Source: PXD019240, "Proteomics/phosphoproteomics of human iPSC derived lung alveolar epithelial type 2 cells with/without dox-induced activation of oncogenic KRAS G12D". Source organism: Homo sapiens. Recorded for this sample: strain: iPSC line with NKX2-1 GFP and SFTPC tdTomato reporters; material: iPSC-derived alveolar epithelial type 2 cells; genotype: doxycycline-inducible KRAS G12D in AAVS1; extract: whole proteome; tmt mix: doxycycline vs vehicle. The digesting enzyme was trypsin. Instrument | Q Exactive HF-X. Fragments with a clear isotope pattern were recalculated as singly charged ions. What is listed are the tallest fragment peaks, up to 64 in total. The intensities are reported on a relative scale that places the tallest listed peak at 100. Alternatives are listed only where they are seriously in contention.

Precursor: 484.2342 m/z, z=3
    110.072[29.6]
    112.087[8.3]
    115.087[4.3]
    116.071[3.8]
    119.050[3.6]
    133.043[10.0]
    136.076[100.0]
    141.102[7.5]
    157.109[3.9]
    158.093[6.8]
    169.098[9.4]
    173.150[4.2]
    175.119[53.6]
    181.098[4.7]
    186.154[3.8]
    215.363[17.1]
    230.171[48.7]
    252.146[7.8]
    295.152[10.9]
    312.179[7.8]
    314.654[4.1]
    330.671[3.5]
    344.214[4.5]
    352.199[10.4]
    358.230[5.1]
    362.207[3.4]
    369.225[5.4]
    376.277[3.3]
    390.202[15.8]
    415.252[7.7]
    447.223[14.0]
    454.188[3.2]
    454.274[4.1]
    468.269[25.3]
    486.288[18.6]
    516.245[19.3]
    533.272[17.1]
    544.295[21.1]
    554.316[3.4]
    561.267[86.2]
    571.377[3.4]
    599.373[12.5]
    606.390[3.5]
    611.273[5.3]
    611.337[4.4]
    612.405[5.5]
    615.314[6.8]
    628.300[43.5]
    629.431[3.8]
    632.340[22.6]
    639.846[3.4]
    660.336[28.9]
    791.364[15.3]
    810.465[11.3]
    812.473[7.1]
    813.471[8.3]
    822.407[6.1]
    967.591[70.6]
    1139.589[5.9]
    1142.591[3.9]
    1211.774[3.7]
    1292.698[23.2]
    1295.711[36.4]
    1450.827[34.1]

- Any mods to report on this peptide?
  Yes, list a TMT 6/10/11-plex tag on the N-terminus, carbamidomethylation on C1 and carbamidomethylation on C6.

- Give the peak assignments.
  - imm. H, 110.072
- imm. R-NH3, 112.087
- imm. C(cam), 133.043
- imm. Y, 136.076
- y1-H2O+, 157.109
- y1-NH3+, 158.093
- y1+, 175.119
- tag ion, 230.171
- y2-NH3+, 295.152
- y2+, 312.179
- y5++, 314.654
- a1+, 362.207
- b1+, 390.202
- b2+, 447.223
- internal-C(+57.02)GVH, 454.188
- y4+, 468.269
- a3+, 533.272
- b3+, 561.267
- y5-NH3+, 611.273
- y5+, 628.300
- a4+, 632.340
- b4+, 660.336
- y6+, 791.364

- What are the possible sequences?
  (+229.16)-C(+57.02)GNVYC(+57.02)GVHR
Match confidence: 0.99

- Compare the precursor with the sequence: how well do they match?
  From the calculated m/z, 484.2342, an error of 0.0 ppm follows.

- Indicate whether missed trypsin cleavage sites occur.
  None present.

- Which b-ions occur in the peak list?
  b1, b2, b3 and b4.

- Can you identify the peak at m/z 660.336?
  Ion b4+ is the peak at m/z 660.336: the first 4 residues (CGNV), charge 1+.